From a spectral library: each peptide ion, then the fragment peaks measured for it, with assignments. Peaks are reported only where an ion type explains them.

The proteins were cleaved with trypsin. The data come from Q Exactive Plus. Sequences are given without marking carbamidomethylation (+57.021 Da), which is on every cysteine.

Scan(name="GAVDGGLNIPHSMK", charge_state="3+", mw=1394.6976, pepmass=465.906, mz_values=[101.071,110.071,129.066,129.102,130.086,143.118,145.060,147.112,171.112,173.055,187.107,200.139,215.102,228.134,230.076,235.119,278.153,285.154,300.152,315.165,322.149,325.150,342.175,343.159,365.184,453.191,457.202,470.256,484.235,498.767,502.243,527.278,570.286,575.787,581.284,584.790,599.295,712.381,809.395,826.423,996.519,1053.541], intensity_values=[326,46,215,108,71,147,28,124,78,65,78,90,120,185,280,103,45,58,37,74,37,44,62,75,192,41,67,35,31,37,96,119,72,44,101,94,999,131,45,303,28,27], ion=["a2","immonium H","b2","y1-H2O","y1-NH3","internal-AV-CO","internal-DG-CO","y1","internal-AV","internal-DG","internal-VD-CO","a3","internal-VD","b3","internal-DGG","internal-PH","y2","internal-GLN","y5 2+","a4","internal-PHS","b4-H2O","internal-GGLN","b4","y3","internal-PHSM","b6","y8 2+","y4-H2O","y9 2+","y4","y10 2+","b7","y11-H2O 2+","y5-H2O","y11 2+","y5","y6","y7-NH3","y7","y9","y10"])
Probability: 99%

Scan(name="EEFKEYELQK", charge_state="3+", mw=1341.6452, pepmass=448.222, mz_values=[101.071,102.055,120.081,129.102,130.086,136.076,147.113,241.082,257.160,258.144,275.171,388.254,469.253,499.287,516.246,517.299,533.782,542.786,645.287,680.364,808.350,809.400], intensity_values=[109,379,999,947,153,736,245,124,97,257,120,269,128,127,64,190,80,128,257,91,81,169], ion=["immonium Q","a1","immonium F","y1-H2O","y1-NH3","immonium Y","y1","b2-H2O","y2-H2O","y2-NH3","y2","y3","y7 2+","y4-H2O","b4-H2O","y4","y8-H2O 2+","y8 2+","b5-H2O","y5","b6-H2O","y6"])
Probability: 99%

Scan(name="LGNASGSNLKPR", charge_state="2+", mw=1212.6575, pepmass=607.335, mz_values=[86.097,87.056,171.113,175.119,243.109,272.171,285.157,328.198,339.166,356.192,400.266,429.743,465.263,513.770,522.283,550.797,598.329,627.393,714.428,771.451,858.482,929.516], intensity_values=[768,124,112,106,103,698,487,78,120,106,120,102,97,91,259,463,97,71,214,574,999,245], ion=["immonium L/I","immonium N","b2","y1","internal-GNA","y2","b3","a4","b4-NH3","b4","y3","y8 2+","y9 2+","y10-NH3 2+","y10 2+","y11 2+","precursor-H2O 2+","y5","y6","y7","y8","y9"])
Probability: 99%

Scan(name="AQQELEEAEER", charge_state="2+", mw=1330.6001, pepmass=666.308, mz_values=[101.071,175.119,183.076,200.103,240.097,243.133,257.124,258.108,304.161,311.132,328.160,433.205,457.204,504.242,557.751,615.274,621.785,633.285,762.326,875.410,1004.449,1114.492,1115.479,1132.505], intensity_values=[298,228,483,999,54,69,286,171,277,85,237,82,93,329,294,54,79,499,807,742,712,67,272,845], ion=["immonium Q","y1","b2-NH3","b2","internal-QE-H2O","internal-EL","internal-QQ","internal-QE","y2","b3-NH3","b3","y3","b4","y4","y9-H2O 2+","y5-H2O","y10-H2O 2+","y5","y6","y7","y8","y9-H2O","y9-NH3","y9"])
Probability: 99%

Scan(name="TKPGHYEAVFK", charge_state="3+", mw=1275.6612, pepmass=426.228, mz_values=[101.107,110.071,120.081,127.086,129.102,130.086,136.075,147.112,155.081,195.088,212.139,213.123,230.149,276.170,292.140,293.112,294.181,301.129,364.149,393.248,447.228,455.203,464.286,475.739,515.260,524.265,584.246,588.312,593.328,655.282,756.389,893.449,950.467], intensity_values=[16,125,162,15,999,78,50,136,29,21,42,14,63,25,57,11,131,13,16,18,154,18,41,86,28,352,28,15,42,63,92,17,40], ion=["immonium K","immonium H","immonium F","internal-PG-CO","y1-H2O","y1-NH3","immonium Y","y1","internal-PG","internal-GH","b2-H2O","b2-NH3","b2","y2-H2O","internal-PGH","internal-YE","y2","internal-HY","internal-YEA","y3","y7 2+","internal-PGHY","y4","y8 2+","y9-H2O 2+","y9 2+","internal-PGHYE","y10 2+","y5","internal-PGHYEA","y6","y7","y8"])
Probability: 99%

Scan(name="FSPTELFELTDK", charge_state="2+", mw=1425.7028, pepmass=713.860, mz_values=[120.081,129.102,130.085,147.113,171.113,181.096,199.107,207.112,231.098,235.107,310.139,328.148,363.186,441.235,476.271,587.801,596.807,605.307,717.339,752.379,865.463,994.507,1095.559,1192.604], intensity_values=[639,136,44,166,183,65,236,450,42,243,167,171,130,58,72,44,999,41,56,284,280,387,394,374], ion=["immonium F","y1-H2O","y1-NH3","y1","internal-PT-CO","internal-PT-H2O","internal-PT","a2","internal-TE","b2","internal-PTE-H2O","internal-PTE","y3","internal-PTEL","y4","y10-H2O 2+","y10 2+","y5","internal-PTELFE","y6","y7","y8","y9","y10"])
Probability: 99%